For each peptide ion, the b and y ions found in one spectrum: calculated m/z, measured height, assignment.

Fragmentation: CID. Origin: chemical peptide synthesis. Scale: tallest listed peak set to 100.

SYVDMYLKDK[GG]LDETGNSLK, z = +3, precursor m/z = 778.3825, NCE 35
251.1026 14 b(2)
347.2289 2 y(3)
350.1711 4 b(3)
465.1980 6 b(4)
488.7509 10 y(9)++
518.2933 8 y(5)
596.2385 6 b(5)
609.8199 12 y(10)++
619.3409 16 y(6)
667.3333 12 y(11)++
679.3265 10 b(10)++
731.3808 31 y(12)++
735.8685 10 b(11)++
748.3835 22 y(7)
759.3018 18 b(6)
787.9229 14 y(13)++
793.3820 10 b(12)++
857.9033 4 b(13)++
863.4105 37 y(8)
869.4545 37 y(14)++
872.3859 8 b(7)
908.4271 6 b(14)++
934.9747 31 y(15)++
936.9379 2 b(15)++
976.4946 18 y(9)
992.4882 59 y(16)++
1000.4808 4 b(8)
1037.4753 2 b(17)++
1042.0225 100 y(17)++
1094.0173 2 b(18)++
1115.5078 6 b(9)
1123.5541 2 y(18)++
1218.6324 2 y(10)
1333.6594 2 y(11)

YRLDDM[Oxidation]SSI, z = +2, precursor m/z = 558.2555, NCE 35
219.1339 18 y(2)
306.1660 10 y(3)
320.1717 17 b(2)
405.6762 7 b(6)++
433.2558 10 b(3)
449.1922 7 b(7)++
453.2014 8 y(4)
492.7082 100 b(8)++
548.2827 10 b(4)
568.2283 3 y(5)
663.3097 15 b(5)
683.2552 4 y(6)
796.3393 19 y(7)
810.3451 31 b(6)
897.3771 40 b(7)
984.4091 50 b(8)

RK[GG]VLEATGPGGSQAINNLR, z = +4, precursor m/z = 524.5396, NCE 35
175.1190 1 y(1)
258.6481 2 y(4)++
288.2030 3 y(2)
306.2030 3 b(4)++
315.1901 11 y(5)++
350.7086 8 y(6)++
370.7243 6 b(5)++
394.2193 2 b(11)+++
402.2459 8 y(3)
406.2429 12 b(6)++
414.7379 6 y(7)++
423.2299 7 b(12)+++
456.7667 15 b(7)++
458.2540 3 y(8)++
465.9161 17 b(13)+++
485.2774 22 b(8)++
486.7647 4 y(9)++
489.5952 72 b(14)+++
498.3147 5 b(3)
516.2889 100 y(4)
562.3146 3 b(10)++
563.8018 12 y(11)++
565.3042 3 b(16)+++
590.8253 13 b(11)++
592.3126 16 y(12)++
603.3185 6 b(17)+++
611.3987 4 b(4)
629.3729 30 y(5)
634.3413 17 b(12)++
641.0132 4 b(18)+++
642.8364 8 y(13)++
678.3549 3 y(14)++
698.3706 25 b(13)++
700.4100 20 y(6)
733.8892 56 b(14)++
740.4413 1 b(5)
742.8762 2 y(15)++
790.4312 5 b(15)++
811.4785 2 b(6)

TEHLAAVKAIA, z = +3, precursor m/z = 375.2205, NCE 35
203.1390 6 y(2)
231.0975 3 b(2)
241.1239 2 b(4)++
251.1734 18 y(5)++
274.1761 3 y(3)
276.6425 40 b(5)++
286.6920 16 y(6)++
312.1610 11 b(6)++
322.2105 11 y(7)++
361.6952 10 b(7)++
368.1565 8 b(3)
402.2711 41 y(4)
425.7427 8 b(8)++
447.2820 17 y(9)++
461.2613 39 b(9)++
481.2405 10 b(4)
501.3395 44 y(5)
511.8033 24 y(10)++
517.8033 100 b(10)++
552.2776 22 b(5)
572.3766 64 y(6)
623.3148 14 b(6)
643.4138 5 y(7)
722.3832 22 b(7)
850.4781 2 b(8)
921.5153 3 b(9)

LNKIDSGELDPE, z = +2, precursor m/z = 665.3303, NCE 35
245.1132 43 y(2)
356.2292 3 b(3)
360.1401 10 y(3)
469.3133 6 b(4)
473.2242 2 y(4)
543.2773 3 b(10)++
551.7668 2 y(10)++
584.3402 10 b(5)
591.8037 12 b(11)++
602.2668 2 y(5)
608.7882 1 y(11)++
671.3723 2 b(6)
728.3937 2 b(7)
746.3203 7 y(7)
857.4363 8 b(8)
861.3472 5 y(8)
970.5204 18 b(9)
974.4313 6 y(9)
1085.5474 100 b(10)
1102.5262 4 y(10)

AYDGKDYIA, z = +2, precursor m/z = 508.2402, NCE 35
203.1390 4 y(2)
235.1077 24 b(2)
350.1347 13 b(3)
407.1561 7 b(4)
463.7163 100 b(8)++
472.7216 7 y(8)++
481.2293 4 y(4)
535.2511 5 b(5)
650.2780 4 b(6)
666.3457 20 y(6)
781.3727 96 y(7)
813.3414 55 b(7)
926.4254 42 b(8)

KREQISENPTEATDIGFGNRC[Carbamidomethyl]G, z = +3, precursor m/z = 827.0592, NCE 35
253.6106 2 y(4)++
282.1214 1 y(5)++
285.2033 2 b(2)
328.1979 3 b(5)++
355.6556 4 y(6)++
371.7140 6 b(6)++
384.1663 1 y(7)++
392.1711 6 y(3)
414.2459 3 b(3)
436.2352 5 b(7)++
440.7083 2 y(8)++
493.2567 7 b(8)++
498.2218 4 y(9)++
506.2140 8 y(4)
541.7831 7 b(9)++
542.3045 6 b(4)
548.7457 4 y(10)++
563.2355 31 y(5)
584.2642 13 y(11)++
592.3069 12 b(10)++
648.7855 8 y(12)++
655.3886 18 b(5)
656.8282 42 b(11)++
692.3468 31 b(12)++
699.3093 15 y(13)++
710.3039 37 y(6)
742.4206 22 b(6)
747.8357 18 y(14)++
767.3253 100 y(7)
800.3841 79 b(14)++
804.8572 21 y(15)++
856.9261 57 b(15)++
869.3785 5 y(16)++
871.4632 7 b(7)
880.4094 36 y(8)
885.4368 18 b(16)++
912.8945 6 y(17)++
958.9711 39 b(17)++
969.4365 4 y(18)++
985.5061 29 b(8)
987.4818 7 b(18)++
995.4363 29 y(9)
1033.4658 1 y(19)++
1044.5033 8 b(19)++
1082.5588 3 b(9)
1096.4840 32 y(10)
1097.9871 9 y(20)++
1122.5538 20 b(20)++
1167.5211 22 y(11)
1176.0377 7 y(21)++
1183.6066 3 b(10)
1202.5691 1 b(21)++
1296.5637 11 y(12)
1312.6492 18 b(11)
1383.6863 6 b(12)
1397.6115 4 y(13)
1484.7340 2 b(13)
1494.6642 1 y(14)
1599.7609 1 b(14)